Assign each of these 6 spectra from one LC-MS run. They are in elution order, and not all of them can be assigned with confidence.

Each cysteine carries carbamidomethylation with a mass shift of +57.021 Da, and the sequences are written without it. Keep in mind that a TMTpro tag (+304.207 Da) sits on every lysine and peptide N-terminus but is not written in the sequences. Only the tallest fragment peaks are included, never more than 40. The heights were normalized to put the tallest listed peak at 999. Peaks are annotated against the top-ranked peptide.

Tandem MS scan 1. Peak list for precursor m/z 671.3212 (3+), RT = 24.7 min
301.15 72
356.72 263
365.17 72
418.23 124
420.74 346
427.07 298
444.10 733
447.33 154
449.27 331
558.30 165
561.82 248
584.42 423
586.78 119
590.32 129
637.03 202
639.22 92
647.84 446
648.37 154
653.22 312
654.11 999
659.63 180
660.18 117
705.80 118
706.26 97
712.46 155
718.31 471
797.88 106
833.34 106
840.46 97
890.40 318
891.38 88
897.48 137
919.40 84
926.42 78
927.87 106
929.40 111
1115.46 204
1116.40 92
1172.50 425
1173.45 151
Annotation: no ion series assigned
Possible identities: unknown

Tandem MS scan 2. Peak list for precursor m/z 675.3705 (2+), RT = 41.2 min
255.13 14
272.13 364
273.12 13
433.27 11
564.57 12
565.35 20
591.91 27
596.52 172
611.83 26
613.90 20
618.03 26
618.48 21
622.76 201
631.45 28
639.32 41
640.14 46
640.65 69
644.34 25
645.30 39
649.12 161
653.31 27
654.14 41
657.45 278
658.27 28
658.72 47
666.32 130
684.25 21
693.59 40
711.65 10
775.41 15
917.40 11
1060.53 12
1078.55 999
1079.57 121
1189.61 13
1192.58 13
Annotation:
272.13	y2+ +PR
433.27	b1+ +Q
775.41	b5+
1078.55	b8+ +STD
644.34	b4-H2O+
645.30	b4-NH3+
1060.53	b8-H2O+
666.32	parent-H2O++
1079.57	b8+ M+1
Possible identities:
* QGATLSTDPR | 0.55

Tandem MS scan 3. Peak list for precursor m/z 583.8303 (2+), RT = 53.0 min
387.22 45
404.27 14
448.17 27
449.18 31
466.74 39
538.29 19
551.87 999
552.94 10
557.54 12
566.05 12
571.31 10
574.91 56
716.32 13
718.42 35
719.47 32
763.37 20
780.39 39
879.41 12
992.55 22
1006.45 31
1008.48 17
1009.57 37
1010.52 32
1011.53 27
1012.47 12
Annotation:
387.22	y3+ +VLR
763.37	y7+
404.27	b1+ +V
780.39	b5+
879.41	b6+ +V
992.55	b7+ +L
574.91	parent-H2O++
Possible identities:
* VGGM[+15.9949]DVLR | 0.70

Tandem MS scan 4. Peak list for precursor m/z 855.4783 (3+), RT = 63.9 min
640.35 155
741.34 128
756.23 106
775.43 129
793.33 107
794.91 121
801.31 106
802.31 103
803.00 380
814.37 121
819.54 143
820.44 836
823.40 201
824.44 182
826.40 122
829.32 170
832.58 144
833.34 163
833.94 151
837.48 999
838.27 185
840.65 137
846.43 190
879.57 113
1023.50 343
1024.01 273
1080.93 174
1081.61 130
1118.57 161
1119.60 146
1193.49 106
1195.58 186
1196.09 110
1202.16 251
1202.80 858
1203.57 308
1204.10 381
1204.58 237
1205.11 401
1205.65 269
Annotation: no ion series assigned
Possible identities: unassigned

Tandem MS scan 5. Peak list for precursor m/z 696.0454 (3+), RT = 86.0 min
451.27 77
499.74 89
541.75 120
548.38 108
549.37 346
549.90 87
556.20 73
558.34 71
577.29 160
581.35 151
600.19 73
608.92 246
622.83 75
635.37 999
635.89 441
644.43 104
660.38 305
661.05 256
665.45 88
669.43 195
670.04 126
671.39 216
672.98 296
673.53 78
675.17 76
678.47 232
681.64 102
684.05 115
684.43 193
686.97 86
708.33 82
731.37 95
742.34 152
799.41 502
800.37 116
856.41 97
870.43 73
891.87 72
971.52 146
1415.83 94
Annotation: no ion series assigned
Possible identities: not identified

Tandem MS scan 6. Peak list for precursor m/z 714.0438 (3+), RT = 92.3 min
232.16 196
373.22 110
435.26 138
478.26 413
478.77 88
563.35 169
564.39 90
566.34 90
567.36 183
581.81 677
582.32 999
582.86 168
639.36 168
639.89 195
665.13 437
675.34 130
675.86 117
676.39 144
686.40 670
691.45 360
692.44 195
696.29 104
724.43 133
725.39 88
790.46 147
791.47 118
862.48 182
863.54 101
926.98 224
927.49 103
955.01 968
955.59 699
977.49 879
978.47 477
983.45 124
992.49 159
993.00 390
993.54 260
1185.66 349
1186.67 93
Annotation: no ion series assigned
Possible identities: unassigned

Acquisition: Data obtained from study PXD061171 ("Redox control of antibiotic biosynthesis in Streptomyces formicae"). The sample under study is from Streptomyces formicae. Biomass from SFM agar (5 days, cellophane) lysed in SDS, chloroform/methanol precipitation, trypsin digestion in SDC, TMT16plex labelling, pooled, high-pH reversed-phase fractionation, LC-MS/MS on Orbitrap Eclipse. Experimental condition: material: whole-cell biomass; medium: SFM agar; time: 5 days growth. Protease: trypsin. Fragment spectra were generated by CID and measured on Orbitrap Eclipse. The fragment scans are low resolution (about ±0.5 m/z).